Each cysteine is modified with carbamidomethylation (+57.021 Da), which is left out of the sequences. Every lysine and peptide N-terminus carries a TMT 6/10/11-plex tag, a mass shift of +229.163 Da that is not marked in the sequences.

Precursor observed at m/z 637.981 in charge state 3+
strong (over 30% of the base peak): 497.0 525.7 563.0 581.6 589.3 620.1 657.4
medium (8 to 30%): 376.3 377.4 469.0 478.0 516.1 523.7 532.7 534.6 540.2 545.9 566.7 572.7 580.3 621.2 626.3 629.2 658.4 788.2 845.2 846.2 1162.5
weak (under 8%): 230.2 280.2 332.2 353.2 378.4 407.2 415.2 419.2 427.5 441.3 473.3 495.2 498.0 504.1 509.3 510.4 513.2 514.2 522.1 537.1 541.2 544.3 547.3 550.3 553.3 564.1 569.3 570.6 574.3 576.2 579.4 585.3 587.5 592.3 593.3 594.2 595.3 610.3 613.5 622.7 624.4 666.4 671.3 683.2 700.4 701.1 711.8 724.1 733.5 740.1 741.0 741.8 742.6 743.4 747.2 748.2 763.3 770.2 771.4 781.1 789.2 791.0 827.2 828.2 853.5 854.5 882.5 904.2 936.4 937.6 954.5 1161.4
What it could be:
  NEALPVTLGFQT(+79.97)PES	probable
Theoretical neutral mass: 1910.9230 Da | Intensity explained: 27% | Cleavages seen: 7 of 14 | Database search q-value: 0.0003 | Taxon: Homo sapiens
Ion assignments: 563.0 is b9^2+; 657.4 is b4; 629.2 is a4; 845.2 is y7; 469.0 is b7-H2O^2+; 516.1 is a3; 478.0 is b7^2+; 534.6 is b8^2+; 788.2 is y6; 846.2 is y7 iso1; 658.4 is b4 iso1; 513.2 is y4; 853.5 is b6; 954.5 is b7; 544.3 is b3; 854.5 is b6 iso1; 747.2 is y7-H3PO4; 789.2 is y6 iso1; 415.2 is y4-H3PO4; 514.2 is y4 iso1; 748.2 is y7-H3PO4 iso1

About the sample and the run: organism=Homo sapiens. The sample: strain: HEK293T; material: cells; extract: phosphopeptide enrichment (Fe-NTA); fraction: 5. Cleavage enzyme: trypsin. Setup: Orbitrap Fusion Lumos, CID. MS2 resolution: low (0.5 m/z tolerance).